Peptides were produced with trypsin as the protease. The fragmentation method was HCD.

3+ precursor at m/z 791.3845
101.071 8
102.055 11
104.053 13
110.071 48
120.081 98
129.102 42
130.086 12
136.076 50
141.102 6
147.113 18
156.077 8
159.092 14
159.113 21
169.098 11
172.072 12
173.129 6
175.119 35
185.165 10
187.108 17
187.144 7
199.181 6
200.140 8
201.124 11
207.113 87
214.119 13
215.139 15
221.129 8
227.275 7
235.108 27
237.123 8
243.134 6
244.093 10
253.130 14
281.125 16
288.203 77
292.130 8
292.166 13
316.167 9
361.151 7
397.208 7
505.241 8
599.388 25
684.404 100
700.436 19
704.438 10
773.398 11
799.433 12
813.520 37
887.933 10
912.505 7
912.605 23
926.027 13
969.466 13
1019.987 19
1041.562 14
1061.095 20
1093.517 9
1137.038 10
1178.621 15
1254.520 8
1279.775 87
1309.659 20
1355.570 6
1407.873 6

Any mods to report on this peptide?
No reportable modification.

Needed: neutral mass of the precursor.
M = (m/z − 1.00728) × 3 = 2371.132 Da.

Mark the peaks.
Imm-E = 102.055; Imm-M = 104.053; Imm-H = 110.071; Imm-F = 120.081; Imm-Y = 136.076; a2 = 159.113; b2-H2O = 169.098; y1 = 175.119; b2 = 187.108; internal SF-CO = 207.113; internal EL-CO = 215.139; internal SF = 235.108; internal EL = 243.134; y2 = 288.203; b3-H2O = 316.167; internal LDPA = 397.208; y6 = 684.404; y13++ = 773.398; y7 = 799.433; y15++ = 887.933; y16++ = 969.466; y17++ = 1019.987; y9 = 1041.562; y18++ = 1093.517; y19++ = 1137.038; y10 = 1178.621; y11 = 1309.659

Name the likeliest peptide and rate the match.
{"VSFTYNDHVMHELDPALDLR": 0.99}

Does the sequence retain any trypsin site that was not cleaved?
Zero.